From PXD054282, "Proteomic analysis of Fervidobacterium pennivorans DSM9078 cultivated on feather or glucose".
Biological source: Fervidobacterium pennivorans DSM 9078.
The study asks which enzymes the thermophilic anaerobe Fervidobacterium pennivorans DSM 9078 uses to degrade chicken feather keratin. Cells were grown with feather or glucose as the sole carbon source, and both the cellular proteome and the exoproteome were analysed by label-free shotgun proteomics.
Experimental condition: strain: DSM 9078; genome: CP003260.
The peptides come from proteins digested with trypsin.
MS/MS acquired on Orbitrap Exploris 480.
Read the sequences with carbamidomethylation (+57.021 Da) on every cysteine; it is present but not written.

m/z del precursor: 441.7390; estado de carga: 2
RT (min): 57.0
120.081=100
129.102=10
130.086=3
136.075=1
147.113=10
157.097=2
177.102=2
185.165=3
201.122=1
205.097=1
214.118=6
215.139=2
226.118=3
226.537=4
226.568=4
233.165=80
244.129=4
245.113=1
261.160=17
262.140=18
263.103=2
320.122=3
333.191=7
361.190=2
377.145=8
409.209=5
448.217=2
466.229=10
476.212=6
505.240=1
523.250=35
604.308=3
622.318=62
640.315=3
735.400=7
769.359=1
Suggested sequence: FIVGGFDK
Reliability: 0.99
Modified residues: none; Chemical formula: C43H63N9O11; Calculated mass: 881.4647 Da; Error: -1.4 ppm; Explained intensity: 91%; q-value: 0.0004; Taxon: Fervidobacterium pennivorans
Peak annotations:
* 120.081 = imm(F)
* 129.102 = y(1)-H2O
* 130.086 = y(1)-NH3
* 147.113 = y(1)
* 157.097 = int VG
* 177.102 = int GF-CO
* 205.097 = int GF
* 214.118 = int VGG
* 233.165 = a(2)
* 244.129 = y(2)-H2O
* 245.113 = y(2)-NH3
* 261.160 = b(2)
* 262.140 = y(2)
* 263.103 = int FD
* 320.122 = int GFD
* 377.145 = int GGFD
* 409.209 = y(3)
* 448.217 = y(4)-H2O
* 466.229 = y(4)
* 505.240 = y(5)-H2O
* 523.250 = y(5)
* 604.308 = y(6)-H2O
* 622.318 = y(6)
* 735.400 = y(7)